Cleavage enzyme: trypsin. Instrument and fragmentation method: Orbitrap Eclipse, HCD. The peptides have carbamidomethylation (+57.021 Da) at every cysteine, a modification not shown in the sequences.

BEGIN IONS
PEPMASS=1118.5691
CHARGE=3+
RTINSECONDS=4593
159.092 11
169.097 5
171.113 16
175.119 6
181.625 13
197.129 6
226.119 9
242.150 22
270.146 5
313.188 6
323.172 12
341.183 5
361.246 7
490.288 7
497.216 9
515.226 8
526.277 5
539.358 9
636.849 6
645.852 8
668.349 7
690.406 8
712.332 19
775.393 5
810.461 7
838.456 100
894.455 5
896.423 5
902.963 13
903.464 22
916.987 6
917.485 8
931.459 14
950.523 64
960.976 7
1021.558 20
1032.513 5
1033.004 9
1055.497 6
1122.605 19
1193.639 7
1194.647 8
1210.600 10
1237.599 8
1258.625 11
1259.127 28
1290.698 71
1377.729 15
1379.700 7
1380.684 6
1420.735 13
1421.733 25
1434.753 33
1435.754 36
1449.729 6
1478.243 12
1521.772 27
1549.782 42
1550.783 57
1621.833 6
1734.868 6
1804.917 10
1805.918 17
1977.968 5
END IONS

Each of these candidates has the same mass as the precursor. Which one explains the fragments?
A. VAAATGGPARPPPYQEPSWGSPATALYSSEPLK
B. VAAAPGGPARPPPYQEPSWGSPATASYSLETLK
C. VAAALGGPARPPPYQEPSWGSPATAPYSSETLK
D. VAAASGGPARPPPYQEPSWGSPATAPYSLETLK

Selected: D, VAAASGGPARPPPYQEPSWGSPATAPYSLETLK.

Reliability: confident, 99%
Fragment assignments:
| m/z | ion |
|---|---|
| 159.09 | imm W |
| 169.10 | internal PA |
| 171.11 | b2 |
| 226.12 | internal GPA |
| 242.15 | b3 |
| 270.15 | internal PAT |
| 313.19 | b4 |
| 341.18 | internal PATA |
| 361.25 | y3 |
| 490.29 | y4 |
| 515.23 | internal PSWGS |
| 636.85 | y12-H2O^2 |
| 645.85 | y12^2 |
| 690.41 | y6 |
| 712.33 | internal PPPYQE |
| 775.39 | b16^2 |
| 810.46 | a10 |
| 838.46 | b10 |
| 894.46 | y17-NH3^2 |
| 902.96 | y17^2 |
| 903.46 | y17^2 isotope |
| 950.52 | y8 |
| 1021.56 | y9 |
| 1032.51 | b21^2 |
| 1122.61 | y10 |
| 1193.64 | y11 |
| 1194.65 | y11 isotope |
| 1258.63 | y23^2 |
| 1259.13 | y23^2 isotope |
| 1290.70 | y12 |
| 1377.73 | y13 |
| 1420.74 | b15 |
| 1434.75 | y14 |
| 1435.75 | y14 isotope |
| 1549.78 | b16 |
| 1550.78 | b16 isotope |
| 1804.92 | y17 |
| 1805.92 | y17 isotope |